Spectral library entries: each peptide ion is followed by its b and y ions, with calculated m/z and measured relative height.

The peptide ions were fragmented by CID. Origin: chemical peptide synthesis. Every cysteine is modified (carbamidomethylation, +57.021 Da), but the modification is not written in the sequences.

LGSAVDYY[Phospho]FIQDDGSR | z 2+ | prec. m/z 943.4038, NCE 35
mass=319.17, height=17 "y3";
mass=329.18, height=3 "b4";
mass=428.25, height=11 "b5";
mass=434.20, height=17 "y4";
mass=543.28, height=10 "b6";
mass=549.23, height=32 "y5";
mass=590.74, height=1 "y9 2+";
mass=672.27, height=3 "y10 2+";
mass=677.28, height=43 "y6";
mass=706.34, height=8 "b7";
mass=729.78, height=3 "y11 2+";
mass=779.32, height=5 "y12 2+";
mass=790.37, height=24 "y7";
mass=814.84, height=6 "y13 2+";
mass=858.35, height=5 "y14 2+";
mass=886.86, height=5 "y15 2+";
mass=937.44, height=13 "y8";
mass=949.37, height=1 "b8";
mass=1096.44, height=12 "b9";
mass=1180.47, height=42 "y9";
mass=1209.52, height=19 "b10";
mass=1337.58, height=17 "b11";
mass=1343.53, height=49 "y10";
mass=1452.61, height=10 "b12";
mass=1458.56, height=100 "y11";
mass=1557.63, height=13 "y12";
mass=1567.64, height=11 "b13";
mass=1628.66, height=1 "y13";
mass=1711.69, height=3 "b15"

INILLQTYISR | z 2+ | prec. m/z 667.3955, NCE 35
mass=228.13, height=29 "b2";
mass=262.15, height=24 "y2";
mass=341.22, height=45 "b3";
mass=375.24, height=24 "y3";
mass=440.75, height=1 "y7 2+";
mass=454.30, height=43 "b4";
mass=538.30, height=36 "y4";
mass=553.83, height=20 "y9 2+";
mass=567.39, height=41 "b5";
mass=610.85, height=6 "y10 2+";
mass=639.35, height=63 "y5";
mass=695.45, height=22 "b6";
mass=767.40, height=95 "y6";
mass=796.49, height=16 "b7";
mass=880.49, height=100 "y7";
mass=959.56, height=15 "b8";
mass=993.57, height=70 "y8";
mass=1072.64, height=23 "b9";
mass=1106.66, height=29 "y9";
mass=1159.67, height=7 "b10";
mass=1220.70, height=2 "y10"

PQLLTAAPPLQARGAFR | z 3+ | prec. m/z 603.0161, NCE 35
mass=226.12, height=19 "b2";
mass=339.20, height=21 "b3";
mass=452.29, height=14 "b4";
mass=553.33, height=5 "b5";
mass=556.82, height=40 "y10 2+";
mass=592.34, height=34 "y11 2+";
mass=624.37, height=4 "b6";
mass=627.86, height=26 "y12 2+";
mass=677.38, height=6 "y6";
mass=678.38, height=92 "y13 2+";
mass=679.40, height=11 "b13 2+";
mass=695.41, height=7 "b7";
mass=734.92, height=67 "y14 2+";
mass=791.46, height=100 "y15 2+";
mass=792.46, height=15 "b8";
mass=855.49, height=4 "y16 2+"

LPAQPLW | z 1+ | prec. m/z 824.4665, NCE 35
mass=282.18, height=3 "b3";
mass=318.18, height=8 "y2";
mass=410.24, height=99 "b4";
mass=415.23, height=64 "y3";
mass=507.29, height=18 "b5";
mass=543.29, height=11 "y4";
mass=614.33, height=2 "y5";
mass=620.38, height=100 "b6";
mass=711.38, height=42 "y6"

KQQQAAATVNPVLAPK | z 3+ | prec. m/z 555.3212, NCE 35
mass=244.17, height=12 "y2";
mass=292.66, height=4 "b5 2+";
mass=312.71, height=14 "y6 2+";
mass=315.20, height=18 "y3";
mass=328.18, height=6 "b6 2+";
mass=363.70, height=7 "b7 2+";
mass=369.73, height=19 "y7 2+";
mass=414.22, height=24 "b8 2+";
mass=419.26, height=12 "y8 2+";
mass=428.29, height=4 "y4";
mass=463.76, height=25 "b9 2+";
mass=469.79, height=8 "y9 2+";
mass=505.31, height=7 "y10 2+";
mass=513.28, height=11 "b4";
mass=520.78, height=36 "b10 2+";
mass=527.36, height=6 "y5";
mass=540.82, height=3 "y11 2+";
mass=584.32, height=6 "b5";
mass=618.84, height=4 "b12 2+";
mass=624.41, height=53 "y6";
mass=655.35, height=8 "b6";
mass=675.38, height=26 "b13 2+";
mass=710.90, height=40 "b14 2+";
mass=726.39, height=10 "b7";
mass=738.45, height=100 "y7";
mass=759.43, height=6 "b15 2+";
mass=768.43, height=1 "y15 2+";
mass=827.44, height=11 "b8";
mass=837.52, height=14 "y8";
mass=926.51, height=7 "b9";
mass=938.57, height=10 "y9";
mass=1009.60, height=3 "y10";
mass=1040.55, height=3 "b10"

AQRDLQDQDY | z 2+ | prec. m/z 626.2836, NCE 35
mass=182.08, height=2 "y1";
mass=200.10, height=2 "b2";
mass=297.11, height=15 "y2";
mass=356.20, height=10 "b3";
mass=414.20, height=5 "b7 2+";
mass=425.17, height=8 "y3";
mass=471.23, height=5 "b4";
mass=478.23, height=8 "b8 2+";
mass=526.74, height=6 "y8 2+";
mass=535.75, height=100 "b9 2+";
mass=540.19, height=23 "y4";
mass=584.32, height=19 "b5";
mass=668.25, height=9 "y5";
mass=712.37, height=54 "b6";
mass=781.34, height=3 "y6";
mass=827.40, height=25 "b7";
mass=896.36, height=6 "y7";
mass=955.46, height=30 "b8";
mass=1052.46, height=7 "y8";
mass=1070.49, height=6 "b9"

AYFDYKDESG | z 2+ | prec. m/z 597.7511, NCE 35
mass=235.11, height=26 "b2";
mass=292.11, height=3 "y3";
mass=382.18, height=10 "b3";
mass=407.14, height=2 "y4";
mass=452.20, height=1 "b7 2+";
mass=480.70, height=34 "y8 2+";
mass=497.20, height=13 "b4";
mass=516.72, height=8 "b8 2+";
mass=535.24, height=18 "y5";
mass=560.24, height=21 "b9 2+";
mass=660.27, height=14 "b5";
mass=698.30, height=24 "y6";
mass=788.36, height=3 "b6";
mass=813.33, height=48 "y7";
mass=903.39, height=3 "b7";
mass=960.39, height=100 "y8";
mass=1032.43, height=22 "b8"

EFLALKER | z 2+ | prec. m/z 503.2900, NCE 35
mass=175.12, height=18 "y1";
mass=273.17, height=3 "y4 2+";
mass=277.12, height=36 "b2";
mass=304.16, height=32 "y2";
mass=308.69, height=13 "y5 2+";
mass=365.23, height=80 "y6 2+";
mass=390.20, height=19 "b3";
mass=416.23, height=3 "b7 2+";
mass=432.26, height=68 "y3";
mass=438.77, height=60 "y7 2+";
mass=461.24, height=13 "b4";
mass=545.34, height=82 "y4";
mass=574.32, height=10 "b5";
mass=616.38, height=100 "y5";
mass=702.42, height=2 "b6";
mass=729.46, height=66 "y6";
mass=831.46, height=14 "b7"

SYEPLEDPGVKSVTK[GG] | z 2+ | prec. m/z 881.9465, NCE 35
mass=261.16, height=3 "y1";
mass=362.20, height=13 "y2";
mass=380.15, height=2 "b3";
mass=461.27, height=1 "y3";
mass=465.27, height=1 "y8 2+";
mass=477.20, height=1 "b4";
mass=548.30, height=5 "y4";
mass=587.31, height=1 "y10 2+";
mass=590.28, height=5 "b5";
mass=643.85, height=7 "y11 2+";
mass=676.40, height=13 "y5";
mass=692.38, height=71 "y12 2+";
mass=701.35, height=4 "b13 2+";
mass=719.32, height=11 "b6";
mass=751.87, height=1 "b14 2+";
mass=756.90, height=15 "y13 2+";
mass=775.47, height=2 "y6";
mass=832.49, height=3 "y7";
mass=834.35, height=34 "b7";
mass=838.43, height=2 "y14 2+";
mass=929.54, height=100 "y8";
mass=931.40, height=6 "b8";
mass=1044.57, height=20 "y9";
mass=1087.49, height=9 "b10";
mass=1173.61, height=8 "y10";
mass=1215.59, height=1 "b11";
mass=1286.70, height=2 "y11";
mass=1302.62, height=2 "b12";
mass=1383.75, height=14 "y12";
mass=1401.69, height=12 "b13";
mass=1502.74, height=8 "b14"

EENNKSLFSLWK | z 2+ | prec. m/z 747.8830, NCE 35
mass=333.19, height=38 "y2";
mass=446.28, height=12 "y3";
mass=487.18, height=12 "b4";
mass=504.80, height=8 "y8 2+";
mass=533.31, height=46 "y4";
mass=561.82, height=12 "y9 2+";
mass=581.79, height=12 "b10 2+";
mass=615.27, height=8 "b5";
mass=618.84, height=83 "y10 2+";
mass=674.83, height=42 "b11 2+";
mass=680.38, height=58 "y5";
mass=683.36, height=71 "y11 2+";
mass=702.31, height=25 "b6";
mass=793.46, height=29 "y6";
mass=815.39, height=12 "b7";
mass=880.49, height=100 "y7";
mass=962.46, height=12 "b8";
mass=1008.59, height=21 "y8";
mass=1049.49, height=4 "b9";
mass=1122.63, height=12 "y9";
mass=1162.57, height=25 "b10";
mass=1236.67, height=4 "y10";
mass=1348.65, height=21 "b11";
mass=1365.72, height=4 "y11"